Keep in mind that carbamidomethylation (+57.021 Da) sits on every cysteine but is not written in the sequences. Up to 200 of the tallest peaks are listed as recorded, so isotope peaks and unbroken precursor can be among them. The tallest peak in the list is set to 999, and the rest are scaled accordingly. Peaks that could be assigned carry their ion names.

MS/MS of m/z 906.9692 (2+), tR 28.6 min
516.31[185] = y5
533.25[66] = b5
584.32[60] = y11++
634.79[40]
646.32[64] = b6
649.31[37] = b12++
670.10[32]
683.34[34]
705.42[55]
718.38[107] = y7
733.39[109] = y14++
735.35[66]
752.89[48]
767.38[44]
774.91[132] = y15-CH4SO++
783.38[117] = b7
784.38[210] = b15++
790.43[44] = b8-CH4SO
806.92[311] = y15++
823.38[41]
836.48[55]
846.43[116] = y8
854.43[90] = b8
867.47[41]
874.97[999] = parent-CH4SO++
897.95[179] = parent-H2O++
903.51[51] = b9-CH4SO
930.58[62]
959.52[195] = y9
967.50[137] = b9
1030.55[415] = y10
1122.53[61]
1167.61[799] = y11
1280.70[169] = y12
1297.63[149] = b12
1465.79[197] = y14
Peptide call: TVM[+15.9949]GQIHAIQSDGNVVK
How sure: confident, 99%
Formula: C76H129N23O26S
Theoretical neutral mass: 1811.9200 Da
Error: +2.1 ppm
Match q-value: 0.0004
Precursor neutral mass: 1811.924 Da

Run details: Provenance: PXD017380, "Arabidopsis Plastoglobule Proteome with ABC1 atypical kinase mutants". Material from Arabidopsis thaliana was analysed. Conditions of this sample: strain: Col-0; time: 2.5 weeks growth; medium: soil, 16 hour photoperiod. Proteins were subjected to digestion with trypsin. Data acquired on Q Exactive.